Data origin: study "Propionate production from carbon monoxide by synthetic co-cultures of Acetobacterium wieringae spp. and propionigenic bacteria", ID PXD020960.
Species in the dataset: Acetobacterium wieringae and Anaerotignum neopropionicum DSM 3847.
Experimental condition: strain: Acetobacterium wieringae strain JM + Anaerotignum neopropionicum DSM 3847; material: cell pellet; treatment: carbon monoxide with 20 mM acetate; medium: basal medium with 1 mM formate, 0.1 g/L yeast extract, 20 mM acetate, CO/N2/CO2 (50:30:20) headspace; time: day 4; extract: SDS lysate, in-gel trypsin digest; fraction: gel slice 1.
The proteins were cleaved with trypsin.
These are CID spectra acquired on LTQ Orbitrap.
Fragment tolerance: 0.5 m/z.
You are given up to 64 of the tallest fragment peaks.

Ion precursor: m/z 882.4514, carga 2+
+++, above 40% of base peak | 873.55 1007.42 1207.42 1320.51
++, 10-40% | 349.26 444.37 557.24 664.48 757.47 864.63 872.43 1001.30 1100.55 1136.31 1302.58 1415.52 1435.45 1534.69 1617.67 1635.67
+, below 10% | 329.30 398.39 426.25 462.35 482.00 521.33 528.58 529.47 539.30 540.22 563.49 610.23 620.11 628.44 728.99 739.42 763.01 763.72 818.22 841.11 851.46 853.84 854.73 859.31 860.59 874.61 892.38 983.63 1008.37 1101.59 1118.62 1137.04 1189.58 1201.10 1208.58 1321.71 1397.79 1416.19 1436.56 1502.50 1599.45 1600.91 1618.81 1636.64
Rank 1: KTVDIAEDEVTTLSDK
Confidence: 99%
Formula: C74H126N18O31
Calculated mass: 1762.8836 Da
Mass error: +2.6 ppm
Explained intensity: 84%
Backbone bonds with an ion: 15 of 15
Organism: Anaerotignum neopropionicum
Neutral mass: 1762.888 Da
Stretches of unproven order: none
Ion assignments:
329.30 → b3
349.26 → y3
426.25 → b4-18
444.37 → b4
462.35 → y4
529.47 → a5
539.30 → b5-18
557.24 → b5
563.49 → y5
610.23 → b6-18
628.44 → b6
664.48 → y6
739.42 → b7-18
757.47 → b7
872.43 → b8
873.55 → precursor-18^2
892.38 → y8
1001.30 → b9
1007.42 → y9
1008.37 → y9+i
1100.55 → b10
1101.59 → b10+i
1136.31 → y10
1189.58 → y11-18
1207.42 → y11
1208.58 → y11+i
1302.58 → b12
1320.51 → y12
1321.71 → y12+i
1397.79 → b13-18
1415.52 → b13
1435.45 → y13
1436.56 → y13+i
1502.50 → b14
1534.69 → y14
1617.67 → b15
1635.67 → y15
1636.64 → y15+i